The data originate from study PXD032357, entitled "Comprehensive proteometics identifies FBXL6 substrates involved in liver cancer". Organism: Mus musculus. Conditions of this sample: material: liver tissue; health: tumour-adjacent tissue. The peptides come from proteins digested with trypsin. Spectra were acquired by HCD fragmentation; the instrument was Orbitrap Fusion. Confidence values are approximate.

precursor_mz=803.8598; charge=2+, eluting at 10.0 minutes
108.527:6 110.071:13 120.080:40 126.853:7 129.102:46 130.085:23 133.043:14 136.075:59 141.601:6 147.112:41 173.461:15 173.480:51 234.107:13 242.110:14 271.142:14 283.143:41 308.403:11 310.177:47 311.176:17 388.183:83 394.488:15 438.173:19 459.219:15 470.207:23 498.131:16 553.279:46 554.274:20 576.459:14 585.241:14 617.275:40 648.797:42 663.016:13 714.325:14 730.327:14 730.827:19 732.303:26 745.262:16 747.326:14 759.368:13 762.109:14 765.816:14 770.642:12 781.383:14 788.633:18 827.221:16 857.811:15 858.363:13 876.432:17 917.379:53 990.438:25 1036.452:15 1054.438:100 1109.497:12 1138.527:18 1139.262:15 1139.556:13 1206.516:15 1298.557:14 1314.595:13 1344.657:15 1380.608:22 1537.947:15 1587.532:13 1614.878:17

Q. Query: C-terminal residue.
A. Lysine, symbol K.

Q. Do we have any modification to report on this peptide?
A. Yes: a diglycine remnant of ubiquitin on K3 and carbamidomethylation on C9.

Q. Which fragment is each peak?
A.
147.11 y1 +K
310.18 y2 +Y
470.21 y3 +C[Carbamidomethyl]
617.28 y4 +F
732.30 y5 +D
917.38 y7 +NA
1054.44 y8 +H
648.80 y9++ +K[GG]
730.33 y10++ +Y
553.28 b3 +FYK[GG]
990.44 b7
129.10 y1-H2O
130.09 y1-NH3
283.14 a2
438.17 int HNAD
110.07 immonium H
120.08 immonium F
133.04 immonium C(cam)
136.08 immonium Y
730.83 y10++ M+1

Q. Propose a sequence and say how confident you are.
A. FYK[GG]HNADFC[Carbamidomethyl]YK (confidence 99%)

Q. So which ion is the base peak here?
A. The ion y8 accounts for m/z 1054.438: the last 8 residues (HNADFCYK), charge 1+.

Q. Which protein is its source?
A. Sorbitol dehydrogenase (Sord, Q64442), residues 132 to 142.

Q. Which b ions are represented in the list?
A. b3 and b7.